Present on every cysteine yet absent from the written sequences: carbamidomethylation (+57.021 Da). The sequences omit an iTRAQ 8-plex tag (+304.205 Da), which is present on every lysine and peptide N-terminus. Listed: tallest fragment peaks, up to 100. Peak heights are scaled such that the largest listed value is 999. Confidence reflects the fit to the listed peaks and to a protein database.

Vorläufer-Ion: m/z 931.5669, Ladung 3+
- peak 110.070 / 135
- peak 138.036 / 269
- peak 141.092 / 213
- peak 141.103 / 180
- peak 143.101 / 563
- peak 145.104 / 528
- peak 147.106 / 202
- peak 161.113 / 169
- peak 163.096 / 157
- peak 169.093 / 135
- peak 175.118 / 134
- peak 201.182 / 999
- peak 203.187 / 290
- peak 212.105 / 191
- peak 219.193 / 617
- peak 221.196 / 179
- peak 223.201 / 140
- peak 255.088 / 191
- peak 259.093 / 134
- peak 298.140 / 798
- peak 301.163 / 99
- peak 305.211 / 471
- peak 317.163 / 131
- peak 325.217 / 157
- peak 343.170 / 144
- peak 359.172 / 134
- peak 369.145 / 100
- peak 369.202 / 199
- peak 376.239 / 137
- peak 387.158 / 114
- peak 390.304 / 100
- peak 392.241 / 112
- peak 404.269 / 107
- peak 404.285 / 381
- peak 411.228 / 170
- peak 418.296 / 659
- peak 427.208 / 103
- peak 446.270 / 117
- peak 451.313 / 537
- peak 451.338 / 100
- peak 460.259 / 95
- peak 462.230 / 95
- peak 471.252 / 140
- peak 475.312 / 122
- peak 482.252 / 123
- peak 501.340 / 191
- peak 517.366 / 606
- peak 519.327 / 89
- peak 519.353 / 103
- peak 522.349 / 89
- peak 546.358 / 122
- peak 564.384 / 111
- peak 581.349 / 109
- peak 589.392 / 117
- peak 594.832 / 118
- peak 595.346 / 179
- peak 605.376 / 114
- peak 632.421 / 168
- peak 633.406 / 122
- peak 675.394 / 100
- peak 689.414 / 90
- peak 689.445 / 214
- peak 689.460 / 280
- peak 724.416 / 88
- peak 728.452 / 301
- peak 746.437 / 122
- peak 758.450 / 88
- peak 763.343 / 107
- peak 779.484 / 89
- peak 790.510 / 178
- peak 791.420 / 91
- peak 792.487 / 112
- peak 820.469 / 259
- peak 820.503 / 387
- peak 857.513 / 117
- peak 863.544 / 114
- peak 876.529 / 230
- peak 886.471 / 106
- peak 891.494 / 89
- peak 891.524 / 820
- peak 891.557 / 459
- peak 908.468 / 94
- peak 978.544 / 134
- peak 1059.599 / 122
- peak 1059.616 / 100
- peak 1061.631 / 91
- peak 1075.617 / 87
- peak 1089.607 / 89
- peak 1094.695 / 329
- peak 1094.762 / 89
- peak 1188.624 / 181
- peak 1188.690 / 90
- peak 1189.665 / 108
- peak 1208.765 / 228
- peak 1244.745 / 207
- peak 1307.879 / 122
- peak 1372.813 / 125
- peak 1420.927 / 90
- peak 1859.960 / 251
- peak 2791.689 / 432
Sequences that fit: {"ITIGMAPAELAIVNPNKK": "high"}
Mods: only the fixed ones
Elemental formula: C105[13C]21H218N31[15N]3O33S
Explained intensity: 21%
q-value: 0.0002
Observed mass: 2791.679 Da
Identified fragments:
m/z 451.313: y1
m/z 1094.695: y4
m/z 1208.765: y5
m/z 1420.927: y7
m/z 418.296: b1
m/z 519.353: b2
m/z 632.421: b3
m/z 689.445: b4
m/z 820.503: b5
m/z 891.524: b6
m/z 1059.616: b8
m/z 501.340: b2-H2O
m/z 390.304: a1
m/z 305.211: intact tag

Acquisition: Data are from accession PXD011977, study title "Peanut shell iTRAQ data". Sample origin: Arachis hypogaea. The sample: run type: fraction series; material: shell; extract: high-pH reversed-phase peptide fraction; itraq channels: mixed treatment conditions. Proteolytic enzyme: trypsin. Acquisition instrument: TripleTOF 5600.